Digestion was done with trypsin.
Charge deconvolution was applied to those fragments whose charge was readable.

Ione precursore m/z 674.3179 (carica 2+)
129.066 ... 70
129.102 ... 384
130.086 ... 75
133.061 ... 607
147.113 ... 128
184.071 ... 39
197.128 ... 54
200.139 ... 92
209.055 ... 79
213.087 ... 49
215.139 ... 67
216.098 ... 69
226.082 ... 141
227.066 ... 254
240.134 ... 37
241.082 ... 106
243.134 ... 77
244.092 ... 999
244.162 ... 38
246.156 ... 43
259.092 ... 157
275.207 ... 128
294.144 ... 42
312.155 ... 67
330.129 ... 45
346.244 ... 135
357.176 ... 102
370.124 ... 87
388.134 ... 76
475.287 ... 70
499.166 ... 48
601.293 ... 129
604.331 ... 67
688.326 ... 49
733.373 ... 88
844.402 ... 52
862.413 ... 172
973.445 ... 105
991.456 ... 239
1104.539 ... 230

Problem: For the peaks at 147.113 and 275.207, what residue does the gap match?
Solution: The observed gap, 128.094, agrees with the residue mass of lysine (K), 128.095.

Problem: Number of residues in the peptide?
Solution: Number of residues: 11.

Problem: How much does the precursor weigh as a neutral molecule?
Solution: Using (m/z − 1.00728) × 2, the mass is 1346.621 Da.

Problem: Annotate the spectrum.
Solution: y1-H2O (129.102), y1-NH3 (130.086), y1 (147.113), internal-AK (200.139), internal-LE-CO (215.139), a2 (216.098), b2-H2O (226.082), b2-NH3 (227.066), internal-EE-H2O (241.082), internal-LE (243.134), b2 (244.092), internal-EE (259.092), y2 (275.207), internal-EEA (330.129), y3 (346.244), b3 (357.176), internal-EEE-H2O (370.124), internal-EEE (388.134), y4 (475.287), y5 (604.331), y6 (733.373), y7-H2O (844.402), y7 (862.413), y8-H2O (973.445), y8 (991.456), y9 (1104.539)

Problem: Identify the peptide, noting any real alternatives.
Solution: DQLEEEEEAKK, 0.99

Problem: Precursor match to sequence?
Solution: Referenced to the computed m/z of 674.3174, the error is +0.8 ppm.

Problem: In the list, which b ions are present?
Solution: b2 and b3.